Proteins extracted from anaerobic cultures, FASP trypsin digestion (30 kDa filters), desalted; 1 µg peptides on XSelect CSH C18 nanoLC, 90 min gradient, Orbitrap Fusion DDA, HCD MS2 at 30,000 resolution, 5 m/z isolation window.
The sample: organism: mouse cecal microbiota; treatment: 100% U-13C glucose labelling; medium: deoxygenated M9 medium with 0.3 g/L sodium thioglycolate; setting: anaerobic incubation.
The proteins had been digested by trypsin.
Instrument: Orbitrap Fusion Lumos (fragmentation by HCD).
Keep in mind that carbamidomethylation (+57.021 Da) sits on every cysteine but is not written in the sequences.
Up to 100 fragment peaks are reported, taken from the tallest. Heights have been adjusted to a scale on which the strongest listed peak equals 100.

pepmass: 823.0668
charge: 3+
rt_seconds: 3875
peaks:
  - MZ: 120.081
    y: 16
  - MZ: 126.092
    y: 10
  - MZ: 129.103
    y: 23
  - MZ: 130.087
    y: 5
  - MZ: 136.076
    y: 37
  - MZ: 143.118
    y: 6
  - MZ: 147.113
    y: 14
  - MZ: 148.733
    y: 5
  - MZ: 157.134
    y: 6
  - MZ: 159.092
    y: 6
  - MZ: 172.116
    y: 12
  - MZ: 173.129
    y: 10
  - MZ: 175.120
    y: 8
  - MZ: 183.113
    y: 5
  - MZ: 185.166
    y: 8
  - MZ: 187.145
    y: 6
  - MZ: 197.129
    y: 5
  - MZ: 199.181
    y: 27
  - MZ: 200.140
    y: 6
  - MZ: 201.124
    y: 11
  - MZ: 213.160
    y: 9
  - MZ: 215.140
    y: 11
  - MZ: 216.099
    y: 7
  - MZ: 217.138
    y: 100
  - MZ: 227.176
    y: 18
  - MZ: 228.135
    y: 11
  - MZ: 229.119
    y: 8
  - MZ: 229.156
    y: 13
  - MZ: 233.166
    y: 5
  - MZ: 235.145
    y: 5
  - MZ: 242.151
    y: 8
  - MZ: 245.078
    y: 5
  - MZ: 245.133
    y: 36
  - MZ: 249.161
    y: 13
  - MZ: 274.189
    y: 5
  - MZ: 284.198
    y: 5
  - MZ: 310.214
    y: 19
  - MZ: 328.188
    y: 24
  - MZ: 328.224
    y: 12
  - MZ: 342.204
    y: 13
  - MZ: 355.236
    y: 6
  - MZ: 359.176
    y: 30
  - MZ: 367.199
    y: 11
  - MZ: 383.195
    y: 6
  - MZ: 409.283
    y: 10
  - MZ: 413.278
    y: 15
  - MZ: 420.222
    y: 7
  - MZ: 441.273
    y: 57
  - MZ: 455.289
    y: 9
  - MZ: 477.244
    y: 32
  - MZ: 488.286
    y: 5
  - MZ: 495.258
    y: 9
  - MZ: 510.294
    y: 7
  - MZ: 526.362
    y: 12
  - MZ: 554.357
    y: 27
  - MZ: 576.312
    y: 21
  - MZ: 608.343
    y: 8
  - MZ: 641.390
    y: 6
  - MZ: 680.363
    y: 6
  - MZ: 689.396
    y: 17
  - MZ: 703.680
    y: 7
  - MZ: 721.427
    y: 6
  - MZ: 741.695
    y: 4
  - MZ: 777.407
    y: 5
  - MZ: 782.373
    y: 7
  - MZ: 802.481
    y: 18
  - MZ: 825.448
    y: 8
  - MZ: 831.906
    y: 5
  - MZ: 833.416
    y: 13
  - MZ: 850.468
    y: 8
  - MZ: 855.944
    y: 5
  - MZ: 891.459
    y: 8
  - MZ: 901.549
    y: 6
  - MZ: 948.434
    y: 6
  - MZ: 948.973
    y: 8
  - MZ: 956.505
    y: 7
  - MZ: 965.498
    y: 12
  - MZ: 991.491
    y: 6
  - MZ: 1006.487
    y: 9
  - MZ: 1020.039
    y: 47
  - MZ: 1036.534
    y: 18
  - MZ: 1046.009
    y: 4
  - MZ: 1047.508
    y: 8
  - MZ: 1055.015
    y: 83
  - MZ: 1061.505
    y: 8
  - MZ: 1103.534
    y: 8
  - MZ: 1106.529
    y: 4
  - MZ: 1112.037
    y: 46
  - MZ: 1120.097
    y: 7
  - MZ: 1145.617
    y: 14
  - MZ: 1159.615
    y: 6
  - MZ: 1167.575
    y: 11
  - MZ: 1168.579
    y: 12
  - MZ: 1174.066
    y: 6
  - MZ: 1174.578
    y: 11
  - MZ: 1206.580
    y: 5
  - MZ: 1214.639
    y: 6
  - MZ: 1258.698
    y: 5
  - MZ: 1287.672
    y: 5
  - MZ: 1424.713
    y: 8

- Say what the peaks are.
  129.10 y1-18 | 130.09 y1-17 | 136.08 imm. Y | 147.11 y1 | 217.14 a2 | 245.13 b2 | 355.24 internal LIQ | 359.18 b3 | 367.20 y3 | 495.26 y4 | 608.34 y5 | 703.68 y20^3 | 721.43 y6 | 741.70 y21^3 | 850.47 y7 | 855.94 y16^2 | 891.46 y17^2 | 948.97 y18^2 | 965.50 y8 | 1006.49 y19^2 | 1036.53 y9 | 1046.01 y20-18^2 | 1055.02 y20^2 | 1112.04 y21^2 | 1167.58 y10 | 1168.58 y22^2 | 1424.71 y13

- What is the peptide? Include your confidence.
  MINPDDASAKGTVMADELIQGYK
Posterior probability: 0.99
Further peaks fit a co-eluting peptide: NALKDAGYSASQIDEVILVGGSTR/3 at m/z 822.09, with 175.12 y1 | 420.22 y4 | 477.24 y5 | 576.31 y6 | 689.40 y7 | 802.48 y8 | 833.42 b8 | 901.55 y9 | 991.49 b10 | 1145.62 y11 | 1206.58 b12 | 1258.70 y12